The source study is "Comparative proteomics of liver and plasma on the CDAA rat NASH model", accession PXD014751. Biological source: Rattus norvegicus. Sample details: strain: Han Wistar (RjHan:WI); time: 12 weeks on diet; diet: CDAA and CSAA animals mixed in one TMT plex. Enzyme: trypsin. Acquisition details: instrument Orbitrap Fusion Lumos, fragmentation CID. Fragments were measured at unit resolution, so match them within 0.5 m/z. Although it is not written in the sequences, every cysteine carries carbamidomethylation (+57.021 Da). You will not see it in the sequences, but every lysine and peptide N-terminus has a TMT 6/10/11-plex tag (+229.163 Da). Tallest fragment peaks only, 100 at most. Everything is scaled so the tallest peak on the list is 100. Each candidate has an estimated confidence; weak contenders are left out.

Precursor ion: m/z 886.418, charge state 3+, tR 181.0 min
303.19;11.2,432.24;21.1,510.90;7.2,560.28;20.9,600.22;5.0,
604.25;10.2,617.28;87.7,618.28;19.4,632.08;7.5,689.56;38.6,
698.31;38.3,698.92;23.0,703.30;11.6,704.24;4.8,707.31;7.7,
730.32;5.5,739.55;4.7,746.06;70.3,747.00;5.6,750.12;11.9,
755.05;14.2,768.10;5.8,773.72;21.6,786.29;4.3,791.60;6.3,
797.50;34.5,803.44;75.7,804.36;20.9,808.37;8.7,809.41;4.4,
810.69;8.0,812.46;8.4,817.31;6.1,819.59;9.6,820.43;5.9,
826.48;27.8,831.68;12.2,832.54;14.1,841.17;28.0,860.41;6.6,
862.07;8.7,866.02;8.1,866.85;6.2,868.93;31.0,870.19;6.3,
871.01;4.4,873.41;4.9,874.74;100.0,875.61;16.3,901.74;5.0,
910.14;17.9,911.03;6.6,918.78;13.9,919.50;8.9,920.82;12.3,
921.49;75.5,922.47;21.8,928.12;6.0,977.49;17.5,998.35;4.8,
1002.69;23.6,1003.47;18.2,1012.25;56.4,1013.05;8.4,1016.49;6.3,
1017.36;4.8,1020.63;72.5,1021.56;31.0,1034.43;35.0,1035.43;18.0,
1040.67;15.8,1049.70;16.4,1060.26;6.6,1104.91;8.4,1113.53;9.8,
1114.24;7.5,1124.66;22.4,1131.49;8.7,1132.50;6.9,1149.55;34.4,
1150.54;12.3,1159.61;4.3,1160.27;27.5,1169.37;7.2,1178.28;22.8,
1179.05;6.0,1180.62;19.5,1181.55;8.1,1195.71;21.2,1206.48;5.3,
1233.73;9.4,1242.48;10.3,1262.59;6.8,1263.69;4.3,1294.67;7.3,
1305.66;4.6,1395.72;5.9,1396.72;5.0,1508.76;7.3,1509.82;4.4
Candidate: FNESTIVCNTLDGSSWGQEQR
Probability: 99%
Other contenders: n/a
Molecular formula: C109[13C]4H174N31[15N]O40S; Calculated mass: 2656.2390 Da; Explained intensity: 62%; Bonds covered: 15 of 20; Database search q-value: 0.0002; Protein's organism: Rattus norvegicus; Measured neutral mass: 2656.232 Da; Residues the ladder does not order: F1-S4, Q20-R21
Ion assignments: y5 (617.28); y6 (803.44); b6 (921.49); b7 (1020.63); b11-H2O^2+ (746.06); b16-H2O^2+ (1012.25); b10-H2O^2+ (689.56); b10^2+ (698.31); y9 (1034.43); y10 (1149.55); y15^2+ (868.93); b7 iso1 (1021.56); b13^2+ (841.17); b19^2+ (1178.28); b6 iso1 (922.47); y3 (432.24); y4 (560.28); y6 iso1 (804.36); b8 (1180.62); y5 iso1 (618.28); y9 iso1 (1035.43); y8 (977.49); b17^2+ (1049.70); b17-H2O^2+ (1040.67); b11^2+ (755.05); y10 iso1 (1150.54); y2 (303.19); b18^2+ (1113.53); y14^2+ (819.59); b5 (808.37); y10-H2O (1131.49); b12^2+ (812.46); b8 iso1 (1181.55); b4 (707.31); y11^2+ (632.08); b11 (1508.76); b9 (1294.67); y11 (1262.59); y9-H2O (1016.49); b15^2+ (928.12); b10 (1395.72); y13-H2O^2+ (730.32); b10 iso1 (1396.72); y7-NH3 (873.41); y9-H2O iso1 (1017.36); y13^2+ (739.55); b11 iso1 (1509.82); b5 iso1 (809.41); y11 iso1 (1263.69)